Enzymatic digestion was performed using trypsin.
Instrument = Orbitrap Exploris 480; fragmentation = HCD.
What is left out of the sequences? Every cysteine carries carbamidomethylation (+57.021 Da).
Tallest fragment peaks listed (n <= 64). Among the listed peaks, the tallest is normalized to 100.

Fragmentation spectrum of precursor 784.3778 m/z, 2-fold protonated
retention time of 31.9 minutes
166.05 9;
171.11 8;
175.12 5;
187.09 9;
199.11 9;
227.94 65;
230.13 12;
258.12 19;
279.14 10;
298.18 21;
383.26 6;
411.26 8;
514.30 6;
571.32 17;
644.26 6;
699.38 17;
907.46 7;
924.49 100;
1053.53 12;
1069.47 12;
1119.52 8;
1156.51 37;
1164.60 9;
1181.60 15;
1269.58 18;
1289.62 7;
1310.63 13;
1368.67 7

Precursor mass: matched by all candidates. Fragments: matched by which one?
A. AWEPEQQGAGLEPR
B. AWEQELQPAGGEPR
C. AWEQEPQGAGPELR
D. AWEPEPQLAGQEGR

Choice C (AWEQEPQGAGPELR). The counts of b and y ions that match are 7 for A, 7 for B, 10 for C and 4 for D.

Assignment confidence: 0.99
Peak identities:
924.49,y9
258.12,b2
571.32,y5
699.38,y7
1181.60,y11
1310.63,y12
1053.53,y10
230.13,a2
907.46,y9-NH3
514.30,y4
644.26,b5
175.12,y1